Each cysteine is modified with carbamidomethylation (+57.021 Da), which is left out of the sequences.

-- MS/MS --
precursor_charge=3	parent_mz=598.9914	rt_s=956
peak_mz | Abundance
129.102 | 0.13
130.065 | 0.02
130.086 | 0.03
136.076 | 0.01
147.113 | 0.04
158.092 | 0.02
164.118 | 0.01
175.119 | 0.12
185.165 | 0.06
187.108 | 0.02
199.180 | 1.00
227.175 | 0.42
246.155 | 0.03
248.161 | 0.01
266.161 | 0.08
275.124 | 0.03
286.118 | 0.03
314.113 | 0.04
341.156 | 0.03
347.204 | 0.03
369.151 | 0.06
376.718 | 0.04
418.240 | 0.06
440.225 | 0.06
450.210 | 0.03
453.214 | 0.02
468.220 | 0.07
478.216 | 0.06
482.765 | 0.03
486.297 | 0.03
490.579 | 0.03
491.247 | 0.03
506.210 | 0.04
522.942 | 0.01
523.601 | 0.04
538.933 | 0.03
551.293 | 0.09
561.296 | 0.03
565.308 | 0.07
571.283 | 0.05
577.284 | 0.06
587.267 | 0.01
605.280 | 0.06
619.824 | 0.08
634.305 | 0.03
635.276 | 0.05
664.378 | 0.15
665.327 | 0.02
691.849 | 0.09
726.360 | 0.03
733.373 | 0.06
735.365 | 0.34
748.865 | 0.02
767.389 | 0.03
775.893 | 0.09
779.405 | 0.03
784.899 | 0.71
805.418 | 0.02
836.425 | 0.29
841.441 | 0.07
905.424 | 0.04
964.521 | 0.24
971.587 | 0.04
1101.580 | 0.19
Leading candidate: LIVSGSHHKGDVFATAR - firm
Modifications: none; Theoretical neutral mass: 1793.9537 Da; Precursor error: -0.7 ppm; Protein: Cyclic pyranopterin monophosphate synthase (moaC, B6EGI3); Species: Aliivibrio salmonicida
Peak assignments:
158.09,y1-NH3
175.12,y1
187.11,int. VS
199.18,a2
227.18,b2
246.16,y2
266.16,int. HK
275.12,int. HH
347.20,y3
369.15,int. SGSH
418.24,y4
482.77,y9(2+)
490.58,y14(3+)
523.60,y15(3+)
551.29,y10(2+)
561.30,y16(3+)
565.31,y5
619.82,y11(2+)
664.38,y6
691.85,y13(2+)
726.36,y14-H2O(2+)
735.37,y14(2+)
775.89,y15-H2O(2+)
779.41,y7
784.90,y15(2+)
836.43,y8
841.44,y16(2+)
964.52,y9
1101.58,y10

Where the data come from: The sample comes from Aliivibrio salmonicida LFI1238. Sample conditions: strain: LFI1238; medium: minimal medium with 1% beta-chitin as sole carbon source; time: mid-exponential phase. The protease here was trypsin. Tandem mass spectra were obtained on Q Exactive by means of HCD fragmentation.